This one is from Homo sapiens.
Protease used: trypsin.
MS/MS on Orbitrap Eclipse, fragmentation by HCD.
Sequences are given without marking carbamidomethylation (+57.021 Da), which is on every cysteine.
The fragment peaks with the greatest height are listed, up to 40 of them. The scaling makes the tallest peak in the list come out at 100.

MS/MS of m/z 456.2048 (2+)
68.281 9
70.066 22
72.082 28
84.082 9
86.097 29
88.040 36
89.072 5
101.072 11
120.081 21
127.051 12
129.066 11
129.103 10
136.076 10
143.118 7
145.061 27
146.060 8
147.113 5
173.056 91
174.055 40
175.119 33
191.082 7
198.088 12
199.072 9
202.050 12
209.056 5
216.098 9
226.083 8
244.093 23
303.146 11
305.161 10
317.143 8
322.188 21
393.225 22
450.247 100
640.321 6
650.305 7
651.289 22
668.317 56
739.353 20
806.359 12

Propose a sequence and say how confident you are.
DGAW[Dioxidation]GAFR
Assignment confidence: 90%
Also possible: none

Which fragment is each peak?
88.040 [a1]; 101.072 [internal GA-CO]; 120.081 [immonium F]; 129.066 [internal GA]; 145.061 [a2]; 173.056 [b2]; 175.119 [y1]; 216.098 [a3]; 226.083 [b3-H2O]; 244.093 [b3]; 305.161 [y2-NH3]; 322.188 [y2]; 393.225 [y3]; 450.247 [y4]; 651.289 [y5-NH3]; 668.317 [y5]; 739.353 [y6]

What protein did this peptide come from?
Fatty acid synthase (FASN, P49327), residues 1508 to 1515.

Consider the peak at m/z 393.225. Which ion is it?
m/z 393.225 is labelled y3, which refers to the last 3 residues (AFR), charge 1+.